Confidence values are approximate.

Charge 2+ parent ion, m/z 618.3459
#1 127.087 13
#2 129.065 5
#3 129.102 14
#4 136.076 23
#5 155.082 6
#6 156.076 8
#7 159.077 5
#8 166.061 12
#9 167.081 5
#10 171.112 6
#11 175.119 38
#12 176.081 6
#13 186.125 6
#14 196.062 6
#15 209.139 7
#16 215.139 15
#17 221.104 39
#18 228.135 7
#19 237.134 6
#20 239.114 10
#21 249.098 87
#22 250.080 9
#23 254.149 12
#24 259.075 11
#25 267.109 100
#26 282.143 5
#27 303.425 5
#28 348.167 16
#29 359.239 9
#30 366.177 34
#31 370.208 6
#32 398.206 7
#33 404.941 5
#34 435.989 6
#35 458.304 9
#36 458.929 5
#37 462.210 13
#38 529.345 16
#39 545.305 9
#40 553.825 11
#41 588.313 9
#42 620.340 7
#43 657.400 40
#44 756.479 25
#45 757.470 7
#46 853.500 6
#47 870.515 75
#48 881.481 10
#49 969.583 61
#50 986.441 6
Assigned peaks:
* 171.112 = internal AV
* 175.119 = y1
* 209.139 = internal HV-CO
* 228.135 = internal VQ
* 237.134 = internal HV
* 239.114 = a2
* 249.098 = b2-H2O
* 267.109 = b2
* 348.167 = b3-H2O
* 359.239 = y3
* 366.177 = b3
* 370.208 = internal QAVA
* 458.304 = y4
* 462.210 = b4-H2O
* 529.345 = y5
* 553.825 = y10++
* 657.400 = y6
* 756.479 = y7
* 870.515 = y8
* 969.583 = y9
First choice: EHVNVQAVAIR, 0.99
Chemical formula: C53H90N18O16
Intensity explained: 67%
Backbone bonds with an ion: 9 of 10
Taxon: Salpingoeca rosetta

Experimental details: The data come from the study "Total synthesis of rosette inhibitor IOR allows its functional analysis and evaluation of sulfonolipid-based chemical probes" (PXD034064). Photoaffinity probe (7.5 µM) labelling with UV crosslinking, then click chemistry to biotin-TAMRA. Streptavidin enrichment with on-bead trypsin/Lys-C digestion, or in-gel digestion. Nano-LC on a 50 cm C18 column, DDA on Q Exactive Plus/HF. Protease: trypsin.